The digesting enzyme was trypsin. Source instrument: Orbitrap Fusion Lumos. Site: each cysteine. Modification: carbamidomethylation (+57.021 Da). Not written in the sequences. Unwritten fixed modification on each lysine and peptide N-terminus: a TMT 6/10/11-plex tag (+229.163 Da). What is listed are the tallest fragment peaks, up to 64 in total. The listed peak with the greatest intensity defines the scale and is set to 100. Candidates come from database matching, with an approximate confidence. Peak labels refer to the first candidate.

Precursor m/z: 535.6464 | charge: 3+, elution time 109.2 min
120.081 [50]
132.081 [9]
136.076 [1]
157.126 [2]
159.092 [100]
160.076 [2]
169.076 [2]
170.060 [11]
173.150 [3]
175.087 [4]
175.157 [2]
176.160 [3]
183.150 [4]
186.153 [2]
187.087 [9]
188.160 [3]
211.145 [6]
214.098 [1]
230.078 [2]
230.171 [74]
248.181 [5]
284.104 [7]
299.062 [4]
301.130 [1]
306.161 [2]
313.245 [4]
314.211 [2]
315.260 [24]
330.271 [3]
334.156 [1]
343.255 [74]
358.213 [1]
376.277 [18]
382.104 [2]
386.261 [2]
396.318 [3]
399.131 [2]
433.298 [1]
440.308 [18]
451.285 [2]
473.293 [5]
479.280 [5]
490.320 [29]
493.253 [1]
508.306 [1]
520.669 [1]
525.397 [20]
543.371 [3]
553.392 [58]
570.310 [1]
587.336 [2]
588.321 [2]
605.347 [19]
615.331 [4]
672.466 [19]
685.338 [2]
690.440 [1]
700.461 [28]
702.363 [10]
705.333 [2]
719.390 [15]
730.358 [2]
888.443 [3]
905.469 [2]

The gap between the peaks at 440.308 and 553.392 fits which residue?
Observed difference: 113.084. Matching residue: leucine or isoleucine (L/I). Residue mass: 113.084.

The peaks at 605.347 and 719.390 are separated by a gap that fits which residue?
Between the peaks lies a gap of 114.043, matching asparagine (N), for which the residue mass is 114.043.

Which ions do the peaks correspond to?
y1 376.28, y2 490.32, y3 605.35, y4 719.39, y5 905.47, b1 343.26, b2 440.31, b3 553.39, b4 700.46, y2-NH3 473.29, y3-H2O 587.34, y3-NH3 588.32, y4-NH3 702.36, y5-NH3 888.44, a1 315.26, a3 525.40, a4 672.47, int PL-CO 183.15, int PL 211.15, int ND 230.08, int WN 301.13, int FW-CO 306.16, int FW 334.16, int PLF 358.21, immonium F 120.08, immonium W 159.09, whole tag 230.17

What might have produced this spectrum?
LPLFWNDNK
How sure: firm
Could also be: none

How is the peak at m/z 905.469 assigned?
The ion y5 accounts for m/z 905.469: the last 5 residues (WNDNK), charge 1+.

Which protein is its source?
Carboxypeptidase M (Cpm, Q80V42), residues 293 to 301.